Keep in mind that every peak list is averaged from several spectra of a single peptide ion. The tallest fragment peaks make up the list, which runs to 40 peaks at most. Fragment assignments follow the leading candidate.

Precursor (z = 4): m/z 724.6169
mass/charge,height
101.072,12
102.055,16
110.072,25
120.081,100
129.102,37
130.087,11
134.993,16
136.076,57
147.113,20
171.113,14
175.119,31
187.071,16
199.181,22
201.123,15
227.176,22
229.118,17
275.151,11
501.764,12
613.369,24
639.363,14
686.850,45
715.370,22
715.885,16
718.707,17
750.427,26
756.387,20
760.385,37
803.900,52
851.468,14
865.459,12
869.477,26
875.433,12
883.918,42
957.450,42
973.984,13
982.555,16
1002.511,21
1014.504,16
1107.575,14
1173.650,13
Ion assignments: y(1) +R = 175.119, y(5) = 613.369, y(6) +H = 750.427, y(7) +D = 865.459, y(8) +H = 1002.511, y(8)++ = 501.764, y(12)++ = 686.850, y(13)++ +F = 760.385, y(14)++ +S = 803.900, y(15)++ +C[Carbamidomethyl] = 883.918, y(16)++ +F = 957.450, b(7) = 756.387, b(8) +I = 869.477, b(9) +I = 982.555, b(8)-H2O = 851.468, a(1) = 102.055, int(GI) = 171.113, int(GE) = 187.071, int(II-CO) = 199.181, int(II) = 227.176, imm Q = 101.072, imm H = 110.072, imm F = 120.081
Putative IDs:
1. EKLAEQGIIFC[Carbamidomethyl]SFGEAIHDHPELVR, probability 99%
Elemental formula: C129H199N35O39S
Monoisotopic mass: 2894.4385 Da
Intensity explained: 67%
Protein's organism: Escherichia coli
Order not shown by the fragments: E1-G7, G14-I17, P21-V24

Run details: The sample is from Escherichia coli. For these spectra the fragmentation method was HCD.